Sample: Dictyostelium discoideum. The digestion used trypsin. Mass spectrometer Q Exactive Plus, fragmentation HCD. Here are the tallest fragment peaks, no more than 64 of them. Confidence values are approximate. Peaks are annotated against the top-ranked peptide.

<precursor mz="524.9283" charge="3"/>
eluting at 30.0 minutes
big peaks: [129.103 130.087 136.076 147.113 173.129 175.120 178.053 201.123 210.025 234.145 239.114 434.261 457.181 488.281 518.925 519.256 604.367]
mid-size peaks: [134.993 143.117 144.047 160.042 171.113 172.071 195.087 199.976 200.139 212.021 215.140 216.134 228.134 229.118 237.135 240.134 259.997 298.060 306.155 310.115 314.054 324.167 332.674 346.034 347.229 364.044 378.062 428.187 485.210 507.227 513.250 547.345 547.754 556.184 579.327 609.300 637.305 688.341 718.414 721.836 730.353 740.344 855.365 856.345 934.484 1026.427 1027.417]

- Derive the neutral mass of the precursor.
  Evaluating 3 × (m/z − 1.00728) gives 1571.763 Da.

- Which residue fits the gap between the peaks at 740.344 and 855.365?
  The gap is 115.021, which matches aspartate (D), residue mass 115.027.

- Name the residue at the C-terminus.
  Lysine [K].

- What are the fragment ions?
  y4+ at 434.26; y2+ at 234.15; y1-H2O+ at 129.10; p-NH3+++ at 519.26; y6+ at 604.37; b2+ at 201.12; p-H2O+++ at 518.93; a2+ at 173.13; y1+ at 147.11; y1-NH3+ at 130.09; b9++ at 485.21; int HGD at 310.12; b6+ at 609.30; b8++ at 428.19; y7+ at 718.41; int HG at 195.09; b8+ at 855.37; y2-H2O+ at 216.13; b10+ at 1026.43; int GL-CO at 143.12; y14++ at 730.35; y3+ at 347.23; y5+ at 547.35; int SVH at 324.17; int GL at 171.11; b7+ at 740.34; int VH at 237.14; y14-NH3++ at 721.84; int NG at 172.07; int SVH-H2O at 306.16

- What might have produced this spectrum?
  LSVHGDMDNGLSISK
Certainty: 99%
Not ruled out: none

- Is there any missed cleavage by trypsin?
  No missed cleavages.